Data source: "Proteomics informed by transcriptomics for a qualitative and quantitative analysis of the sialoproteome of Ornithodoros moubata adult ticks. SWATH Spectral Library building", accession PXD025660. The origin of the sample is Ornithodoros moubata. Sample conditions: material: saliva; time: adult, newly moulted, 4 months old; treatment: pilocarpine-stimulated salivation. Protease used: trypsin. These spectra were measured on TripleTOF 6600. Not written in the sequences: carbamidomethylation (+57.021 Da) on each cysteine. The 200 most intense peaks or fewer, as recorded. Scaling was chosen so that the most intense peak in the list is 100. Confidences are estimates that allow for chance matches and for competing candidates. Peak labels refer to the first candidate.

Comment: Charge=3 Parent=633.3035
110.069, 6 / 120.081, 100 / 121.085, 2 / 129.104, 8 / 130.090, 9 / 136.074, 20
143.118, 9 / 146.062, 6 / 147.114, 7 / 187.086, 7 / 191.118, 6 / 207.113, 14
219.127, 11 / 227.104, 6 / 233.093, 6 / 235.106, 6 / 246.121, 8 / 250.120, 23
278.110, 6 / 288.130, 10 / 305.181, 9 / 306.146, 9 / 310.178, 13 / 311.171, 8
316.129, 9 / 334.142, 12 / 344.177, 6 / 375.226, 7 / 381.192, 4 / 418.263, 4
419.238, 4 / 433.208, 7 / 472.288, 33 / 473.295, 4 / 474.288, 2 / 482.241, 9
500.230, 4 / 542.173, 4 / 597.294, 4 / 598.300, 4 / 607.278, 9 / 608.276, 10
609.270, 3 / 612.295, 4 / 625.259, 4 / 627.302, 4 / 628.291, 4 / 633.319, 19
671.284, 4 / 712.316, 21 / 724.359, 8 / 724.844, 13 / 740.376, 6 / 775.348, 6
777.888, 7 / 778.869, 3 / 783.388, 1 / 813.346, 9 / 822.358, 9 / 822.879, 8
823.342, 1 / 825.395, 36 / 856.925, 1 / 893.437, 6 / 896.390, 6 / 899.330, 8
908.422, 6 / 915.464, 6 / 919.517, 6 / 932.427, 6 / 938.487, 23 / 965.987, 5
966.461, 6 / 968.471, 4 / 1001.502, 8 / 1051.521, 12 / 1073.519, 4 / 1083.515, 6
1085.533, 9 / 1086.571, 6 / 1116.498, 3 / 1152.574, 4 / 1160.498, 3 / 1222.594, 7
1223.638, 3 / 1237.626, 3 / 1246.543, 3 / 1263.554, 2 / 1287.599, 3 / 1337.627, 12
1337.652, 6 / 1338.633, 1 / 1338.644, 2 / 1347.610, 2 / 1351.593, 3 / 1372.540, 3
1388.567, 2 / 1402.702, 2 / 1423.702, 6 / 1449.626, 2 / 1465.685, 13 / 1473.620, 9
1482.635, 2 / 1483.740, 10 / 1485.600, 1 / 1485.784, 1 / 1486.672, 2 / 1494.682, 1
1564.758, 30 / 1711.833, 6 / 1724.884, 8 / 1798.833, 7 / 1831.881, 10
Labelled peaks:
147.114: y1
310.178: y2
482.241: y4
597.294: y5
712.316: y6
825.395: y7
938.487: y8
1085.533: y9
1222.594: y10
1337.627: y11
1465.685: y12
1564.758: y13
1711.833: y14
1798.833: y15
334.142: b3
433.208: b4
813.346: b7
1073.519: b9
129.104: y1-H2O
130.090: y1-NH3
724.359: y12-H2O++
724.844: y12-NH3++
316.129: b3-H2O
306.146: a3
627.302: parent-H2O+++
207.113: internal SF-CO
235.106: internal SF
110.069: imm. H
120.081: imm. F
136.074: imm. Y
121.085: imm. F iso1
1338.633: y11 iso1
1338.644: y11 iso1
Sequences that fit:
1. (ac)-GSFVQDHFLLDDTAYK 0.99
Calculated monoisotopic mass: 1896.8894 Da
Precursor error: -0.4 ppm
Residues the ladder does not order: T13-A14